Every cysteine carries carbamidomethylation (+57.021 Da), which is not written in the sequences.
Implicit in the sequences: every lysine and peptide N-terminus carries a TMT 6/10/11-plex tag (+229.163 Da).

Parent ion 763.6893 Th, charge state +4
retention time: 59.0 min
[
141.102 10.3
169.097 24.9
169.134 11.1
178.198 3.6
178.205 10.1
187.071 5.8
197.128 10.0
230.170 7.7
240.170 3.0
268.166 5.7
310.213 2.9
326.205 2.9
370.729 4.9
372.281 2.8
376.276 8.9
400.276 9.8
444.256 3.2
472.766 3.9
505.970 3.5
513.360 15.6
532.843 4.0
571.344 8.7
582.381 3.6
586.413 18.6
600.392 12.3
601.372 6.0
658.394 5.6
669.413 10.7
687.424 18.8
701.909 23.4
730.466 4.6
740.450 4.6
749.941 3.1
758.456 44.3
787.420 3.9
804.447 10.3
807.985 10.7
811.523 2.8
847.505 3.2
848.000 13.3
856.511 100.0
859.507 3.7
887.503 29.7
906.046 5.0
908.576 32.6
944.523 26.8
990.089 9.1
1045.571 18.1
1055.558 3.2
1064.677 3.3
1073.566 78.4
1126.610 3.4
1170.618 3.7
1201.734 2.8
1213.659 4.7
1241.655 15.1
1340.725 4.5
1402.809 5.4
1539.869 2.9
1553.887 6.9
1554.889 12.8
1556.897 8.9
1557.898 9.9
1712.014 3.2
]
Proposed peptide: GLLSSAEGEPAVPVLSNHRPPQPLK (confidence 0.99)
Modifications: only the fixed ones
Elemental formula: C131[13C]8H229N35[15N]2O39
Theoretical neutral mass: 3050.7282 Da
Precursor error: -0.1 ppm
Bonds covered: 21 of 24
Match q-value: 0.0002
Protein: Carbonic anhydrase 1 (Ca1, P13634)
Species: Mus musculus
Residues the ladder does not order: G1-L2, P21-Q22, P23-L24
Fragment assignments: 376.28 -> y1, 586.41 -> y3, 811.52 -> y5, 908.58 -> y6, 1064.68 -> y7, 532.84 -> y7²⁺, 1201.73 -> y8, 601.37 -> y8²⁺, 658.39 -> y9²⁺, 1402.81 -> y10, 701.91 -> y10²⁺, 505.97 -> y11³⁺, 807.99 -> y12²⁺, 1712.01 -> y13, 856.51 -> y13²⁺, 571.34 -> y13³⁺, 906.05 -> y14²⁺, 990.09 -> y16²⁺, 400.28 -> b2, 513.36 -> b3, 600.39 -> b4, 687.42 -> b5, 758.46 -> b6, 887.50 -> b7, 944.52 -> b8, 1073.57 -> b9, 1170.62 -> b10, 1241.66 -> b11, 1340.73 -> b12, 749.94 -> y11-NH3²⁺, 847.51 -> y13-H2O²⁺, 848.00 -> y13-NH3²⁺, 582.38 -> b4-H2O, 669.41 -> b5-H2O, 740.45 -> b6-H2O, 1055.56 -> b9-H2O, 372.28 -> a2, 730.47 -> a6, 859.51 -> a7, 1045.57 -> a9, 1213.66 -> a11, 141.10 -> int PA-CO, 169.10 -> int PA, 169.13 -> int VP-CO, 187.07 -> int EG, 197.13 -> int VP, 268.17 -> int PAV, 310.21 -> int PVL, 230.17 -> tag ion

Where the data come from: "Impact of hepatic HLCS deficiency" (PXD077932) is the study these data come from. The sample was sourced from Mus musculus. Sample conditions: run type: fraction series; material: liver; genotype: Hlcs floxed; time: 24 h fasted; tmt mix: eGFP-injected control and iCre-injected Hlcs liver knockout; fraction: 10. Proteolysis: trypsin. Mass spectrometer: Orbitrap Fusion Lumos. Fragmentation method: HCD.